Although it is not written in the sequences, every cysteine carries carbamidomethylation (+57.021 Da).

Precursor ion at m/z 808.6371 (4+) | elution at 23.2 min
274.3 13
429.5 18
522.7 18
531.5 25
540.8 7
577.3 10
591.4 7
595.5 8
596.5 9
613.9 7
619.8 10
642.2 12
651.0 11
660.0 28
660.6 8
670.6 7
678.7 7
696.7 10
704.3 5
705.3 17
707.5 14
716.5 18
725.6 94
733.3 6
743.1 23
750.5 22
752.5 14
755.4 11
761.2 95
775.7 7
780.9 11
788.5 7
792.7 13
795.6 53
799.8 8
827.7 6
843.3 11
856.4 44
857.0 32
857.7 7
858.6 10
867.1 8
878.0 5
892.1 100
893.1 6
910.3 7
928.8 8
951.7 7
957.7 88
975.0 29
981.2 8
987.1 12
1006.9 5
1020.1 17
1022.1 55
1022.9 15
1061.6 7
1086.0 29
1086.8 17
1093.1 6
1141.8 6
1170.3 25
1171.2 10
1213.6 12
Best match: DVMQNHLLQM[+15.9949]LCLVAMEKPASTNSDDVR
Match confidence: 85%
Next best: DVM[+15.9949]QNHLLQMLCLVAMEKPASTNSDDVR, probability 10%
The site of the modification is ambiguous.
Molecular formula: C133H223N39O46S4; Calculated mass: 3230.5192 Da; Explained intensity: 59%; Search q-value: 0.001; Protein match: Glucose-6-phosphate 1-dehydrogenase (G6PD, P11413); Location: 258-285; Taxon: Homo sapiens; Residues whose order the peaks leave open: D1-M10, L11-C12, L13-V14, P19-A20, S24-D26
Assignments (top candidate):
y2	274.3
y5	591.4
y6	705.3
y11 2+	595.5
y12 2+	660.0
y16 2+	867.1
b10 2+	613.9
b12 2+	750.5
b14 2+	856.4
b15 2+	892.1
b16 2+	957.7
b17 2+	1022.1
b18 2+	1086.0
b20 2+	1170.3
b21 2+	1213.6
b22 3+	843.3
b26 3+	987.1
b27 3+	1020.1
y7-H2O	788.5
y10 2+ or b9-H2O 2+	531.5
y13 2+ or b6	725.6
y14 2+ or y20 3+	761.2

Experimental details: Origin (species): Homo sapiens. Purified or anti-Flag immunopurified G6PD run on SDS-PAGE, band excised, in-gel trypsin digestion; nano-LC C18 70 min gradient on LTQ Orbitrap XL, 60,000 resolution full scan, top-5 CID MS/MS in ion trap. Sample details: strain: HEK293T; material: Flag-immunopurified G6PD from cells; genotype: G6PD site-specific acetyl-lysine K89; extract: in-gel trypsin digest of G6PD band. The proteins were cleaved with trypsin. Which fragmentation method? CID. Fragment m/z values are accurate only to about 0.5.